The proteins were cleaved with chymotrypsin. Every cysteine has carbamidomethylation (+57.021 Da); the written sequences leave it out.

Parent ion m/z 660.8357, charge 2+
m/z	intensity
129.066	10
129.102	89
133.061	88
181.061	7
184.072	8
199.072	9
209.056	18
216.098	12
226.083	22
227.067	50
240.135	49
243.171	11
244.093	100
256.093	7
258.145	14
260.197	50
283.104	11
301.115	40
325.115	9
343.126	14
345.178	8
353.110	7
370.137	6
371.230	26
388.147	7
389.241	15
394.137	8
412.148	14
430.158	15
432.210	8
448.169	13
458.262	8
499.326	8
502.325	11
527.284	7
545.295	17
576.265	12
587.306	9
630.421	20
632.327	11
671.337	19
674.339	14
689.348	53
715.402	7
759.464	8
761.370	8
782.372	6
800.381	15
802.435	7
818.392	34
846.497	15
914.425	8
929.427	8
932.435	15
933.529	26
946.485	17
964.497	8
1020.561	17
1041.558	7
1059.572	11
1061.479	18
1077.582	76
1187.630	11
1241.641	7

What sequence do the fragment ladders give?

Precursor m/z 660.8357 at 2+ works out to 1319.657 Da neutral mass.

y fragments, read from the C-terminus, starting with one water and one proton (19.018):
y2 260.197: +241.179 = a gap consistent with K + L/I
y3 389.241: +129.044 = tentatively E
y4 502.325: +113.084 = L/I
y5 630.421: +128.096 = K
y6 759.464: +129.043 = E
y7 846.497: +87.033 = S
y8 933.529: +87.032 = S
y9 1020.561: +87.032 = S
y10 1077.582: +57.021 = G
Delta (MH+ - last y): 243.08 = a gap consistent with D + Q, or E + N, or G + W

Reading the b ions from the N-terminus, with a proton (1.007) as the start:
b2 244.093: +243.086 = a gap consistent with D + Q, or E + N, or G + W
b3 301.115: +57.022 = G
b4 388.147: +87.032 = S
b? 932.435: +544.288 = a stretch of undetermined residues
b? 1061.479: +129.044 = tentatively E
Taking water and the last b ion from MH+ leaves 241.17 = a gap consistent with K + L/I

Combined: [gap 243.086]GSSSEKL[gap 129.044][gap 241.179]. These steps give only the mass of each gap. Leu and Ile weigh the same, so both are written L.

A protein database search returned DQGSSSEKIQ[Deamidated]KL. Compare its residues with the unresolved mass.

Gap 243.086 -> DQ (243.086)
Gap 129.044 -> Q[Deamidated] (129.043)
Gap 241.179 -> KL (241.179)
Total: 1319.657 Da calculated, 1319.657 Da from the precursor.

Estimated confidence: 0.99
Fragment assignments:
mz,ion
244.093,b2
1077.582,y10
227.067,b2-17
260.197,y2
240.135,int. EK-18
301.115,b3
933.529,y8
371.230,y6-18^2
226.083,b2-18
630.421,y5
1061.479,b10
1020.561,y9
389.241,y3
932.435,b9
846.497,y7
258.145,int. EK
216.098,a2
243.171,y2-17
1187.630,y11-18
283.104,b3-18
1059.572,y10-18
502.325,y4
458.262,y8-18^2
499.326,int. KIQ[Deamidated]K
914.425,b9-18
759.464,y6
345.178,int. SEK
432.210,int. SSEK
388.147,b4
370.137,b4-18